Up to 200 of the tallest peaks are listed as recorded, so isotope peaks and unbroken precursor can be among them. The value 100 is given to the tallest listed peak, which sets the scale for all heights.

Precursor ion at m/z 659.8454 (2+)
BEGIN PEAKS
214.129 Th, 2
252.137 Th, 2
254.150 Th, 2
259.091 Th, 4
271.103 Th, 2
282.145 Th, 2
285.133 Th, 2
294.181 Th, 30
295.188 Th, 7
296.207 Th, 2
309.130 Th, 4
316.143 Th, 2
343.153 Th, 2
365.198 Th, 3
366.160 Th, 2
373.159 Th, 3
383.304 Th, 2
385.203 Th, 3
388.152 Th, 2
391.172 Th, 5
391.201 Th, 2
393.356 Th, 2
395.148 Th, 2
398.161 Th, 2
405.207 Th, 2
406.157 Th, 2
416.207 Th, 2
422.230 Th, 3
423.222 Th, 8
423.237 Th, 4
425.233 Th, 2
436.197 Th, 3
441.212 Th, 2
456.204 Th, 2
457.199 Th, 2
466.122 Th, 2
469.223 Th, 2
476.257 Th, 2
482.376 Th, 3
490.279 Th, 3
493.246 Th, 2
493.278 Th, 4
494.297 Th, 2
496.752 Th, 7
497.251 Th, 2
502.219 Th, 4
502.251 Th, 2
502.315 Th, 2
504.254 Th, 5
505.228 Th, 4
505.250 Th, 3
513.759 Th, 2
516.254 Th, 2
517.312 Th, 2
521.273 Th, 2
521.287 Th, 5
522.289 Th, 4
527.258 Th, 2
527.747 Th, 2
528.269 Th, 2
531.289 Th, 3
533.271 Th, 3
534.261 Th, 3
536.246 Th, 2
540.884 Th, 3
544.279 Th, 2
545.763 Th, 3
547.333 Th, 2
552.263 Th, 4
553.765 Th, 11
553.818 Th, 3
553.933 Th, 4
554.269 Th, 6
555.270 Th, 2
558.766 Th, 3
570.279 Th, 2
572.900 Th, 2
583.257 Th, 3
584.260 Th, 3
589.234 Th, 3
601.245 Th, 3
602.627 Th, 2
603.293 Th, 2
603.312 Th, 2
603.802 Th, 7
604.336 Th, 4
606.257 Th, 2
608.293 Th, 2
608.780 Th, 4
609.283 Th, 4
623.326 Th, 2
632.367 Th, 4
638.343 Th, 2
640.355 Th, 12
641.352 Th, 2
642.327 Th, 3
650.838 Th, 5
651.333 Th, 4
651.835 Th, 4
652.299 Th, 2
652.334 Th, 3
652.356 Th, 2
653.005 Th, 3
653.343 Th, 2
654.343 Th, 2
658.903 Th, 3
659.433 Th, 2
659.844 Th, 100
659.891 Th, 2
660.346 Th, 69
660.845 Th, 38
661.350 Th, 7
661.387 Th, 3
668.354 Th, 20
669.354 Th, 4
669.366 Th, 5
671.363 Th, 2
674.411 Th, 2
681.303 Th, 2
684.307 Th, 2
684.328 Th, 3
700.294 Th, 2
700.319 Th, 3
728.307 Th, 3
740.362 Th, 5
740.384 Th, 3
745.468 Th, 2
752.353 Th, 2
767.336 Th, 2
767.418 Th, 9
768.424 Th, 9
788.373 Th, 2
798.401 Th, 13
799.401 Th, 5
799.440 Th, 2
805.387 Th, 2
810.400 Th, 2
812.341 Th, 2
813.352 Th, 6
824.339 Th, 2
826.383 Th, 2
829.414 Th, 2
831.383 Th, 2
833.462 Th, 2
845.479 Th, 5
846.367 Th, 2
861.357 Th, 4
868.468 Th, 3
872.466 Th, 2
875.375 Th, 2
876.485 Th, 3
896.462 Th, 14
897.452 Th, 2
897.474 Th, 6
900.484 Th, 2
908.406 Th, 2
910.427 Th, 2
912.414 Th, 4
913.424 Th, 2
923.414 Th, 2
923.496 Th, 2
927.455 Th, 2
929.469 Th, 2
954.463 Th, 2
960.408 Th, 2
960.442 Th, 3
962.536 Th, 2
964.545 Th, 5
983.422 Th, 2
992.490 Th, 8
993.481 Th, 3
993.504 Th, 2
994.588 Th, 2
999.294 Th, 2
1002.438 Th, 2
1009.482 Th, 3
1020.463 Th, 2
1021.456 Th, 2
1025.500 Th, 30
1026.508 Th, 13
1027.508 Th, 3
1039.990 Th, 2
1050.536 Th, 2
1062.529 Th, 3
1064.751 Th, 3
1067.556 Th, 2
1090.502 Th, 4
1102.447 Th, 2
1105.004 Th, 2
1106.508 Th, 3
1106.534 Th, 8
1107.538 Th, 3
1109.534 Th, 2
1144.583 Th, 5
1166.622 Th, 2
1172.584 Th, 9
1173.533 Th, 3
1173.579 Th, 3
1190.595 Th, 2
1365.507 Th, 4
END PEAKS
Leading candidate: LVNH(cam)FVEEFK
Probability: 90%
Close rivals: none in contention
Modified residues: carbamidomethylation on H4
Elemental formula: C62H91N15O17
Mass error: +3.4 ppm
Matched intensity: 55%
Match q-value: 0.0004
From protein: Heat shock 70 kDa protein 1A (HSPA1A, P0DMV8)
Protein positions: 237-246
Species: Homo sapiens
Precursor neutral mass: 1317.676 Da
Order not fixed by the main ion series: none
Peaks accounted for: 659.844 precursor++; 660.346 precursor++ 13C; 660.845 precursor++ 13C2; 294.181 y2; 1025.500 b8; 668.354 b5; 896.462 b7; 1026.508 b8 13C; 798.401 y6; 640.355 a5; 553.765 y8++; 767.418 b6; 1172.584 b9; 768.424 b6 13C; 423.222 y3; 1106.534 y8; 992.490 y7; 661.350 precursor++ 13C3; 496.752 y7++; 554.269 y8++ 13C; 799.401 y6 13C; 650.838 precursor-H2O++; 521.287 b4; 504.254 b4-NH3; 1144.583 a9; 552.263 y4; 259.091 int. EE; 505.228 int. FVEE; 669.354 b5 13C; 522.289 b4 13C; 309.130 int. NH(cam); 534.261 y4-H2O; 1107.538 y8 13C; 1027.508 b8 13C2; 1173.579 b9 13C; 868.468 a7; 405.207 y3-H2O; 388.152 int. EEF-H2O; 555.270 int. VNH(cam)F; 497.251 y7++ 13C; 603.293 y9++; 406.157 int. EEF

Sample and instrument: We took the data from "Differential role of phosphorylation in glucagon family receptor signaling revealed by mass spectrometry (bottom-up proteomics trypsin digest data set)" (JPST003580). The sample derives from Homo sapiens. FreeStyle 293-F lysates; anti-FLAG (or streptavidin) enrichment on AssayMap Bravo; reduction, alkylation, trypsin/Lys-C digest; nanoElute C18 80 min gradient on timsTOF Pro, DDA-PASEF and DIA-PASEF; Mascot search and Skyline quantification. Experimental condition: strain: FreeStyle 293-F; material: cells; treatment: vehicle (DMSO); time: 10 min. Enzyme: trypsin.